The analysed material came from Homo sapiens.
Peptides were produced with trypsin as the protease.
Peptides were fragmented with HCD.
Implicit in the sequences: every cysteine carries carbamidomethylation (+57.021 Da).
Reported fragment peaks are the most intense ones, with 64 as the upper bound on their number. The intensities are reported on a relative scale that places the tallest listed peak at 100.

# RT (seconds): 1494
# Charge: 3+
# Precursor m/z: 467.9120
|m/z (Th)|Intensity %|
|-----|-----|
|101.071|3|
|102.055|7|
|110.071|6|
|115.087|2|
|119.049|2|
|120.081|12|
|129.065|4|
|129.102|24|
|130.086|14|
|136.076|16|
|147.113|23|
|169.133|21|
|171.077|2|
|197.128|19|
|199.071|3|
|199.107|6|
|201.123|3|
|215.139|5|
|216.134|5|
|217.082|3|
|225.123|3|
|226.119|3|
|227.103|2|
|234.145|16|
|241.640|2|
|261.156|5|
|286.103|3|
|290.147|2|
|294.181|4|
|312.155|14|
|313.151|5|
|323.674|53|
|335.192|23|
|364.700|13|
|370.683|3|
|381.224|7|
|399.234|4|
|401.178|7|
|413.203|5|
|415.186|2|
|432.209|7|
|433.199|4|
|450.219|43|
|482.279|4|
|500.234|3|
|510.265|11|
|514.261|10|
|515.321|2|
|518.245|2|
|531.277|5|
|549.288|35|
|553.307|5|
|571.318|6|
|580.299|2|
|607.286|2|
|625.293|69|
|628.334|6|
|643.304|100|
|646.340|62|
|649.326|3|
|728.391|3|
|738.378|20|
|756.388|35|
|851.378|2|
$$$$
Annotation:
m/z 147.11: y1 +K
m/z 234.15: y2 +S
m/z 335.19: y3 +T
m/z 450.22: y4 +N[+0.9840]
m/z 549.29: y5 +V
m/z 646.34: y6 +P
m/z 323.67: y6++
m/z 580.30: y10++
m/z 399.23: b3 +EIR
m/z 643.30: b5 +ED
m/z 756.39: b6 +L
m/z 129.10: y1-H2O
m/z 130.09: y1-NH3
m/z 216.13: y2-H2O
m/z 432.21: y4-H2O
m/z 531.28: y5-H2O
m/z 628.33: y6-H2O
m/z 225.12: b2-H2O
m/z 381.22: b3-H2O
m/z 510.27: b4-H2O
m/z 625.29: b5-H2O
m/z 313.15: b5-H2O++
m/z 738.38: b6-H2O
m/z 102.06: a1
m/z 215.14: a2
m/z 728.39: a6
m/z 169.13: int(PV-CO)
m/z 197.13: int(PV)
m/z 199.07: int(N[+0.9840]T-H2O)
m/z 217.08: int(N[+0.9840]T)
m/z 312.16: int(PVN[+0.9840])
m/z 401.18: int(RED)
m/z 413.20: int(PVN[+0.9840]T)
m/z 500.23: int(PVN[+0.9840]TS)
m/z 514.26: int(IRED)
Assignment: EIREDLPVN[+0.9840]TSK - high
Modified residues: deamidation on N9
Calculated mass: 1400.7147 Da
Precursor mass error: -0.4 ppm
Bond coverage: 9 of 11
Source protein: Protein LYRIC (MTDH, Q86UE4)
Residues: 468-479
Observed mass: 1400.714 Da
Order taken from the database: E1-I2, E4-D5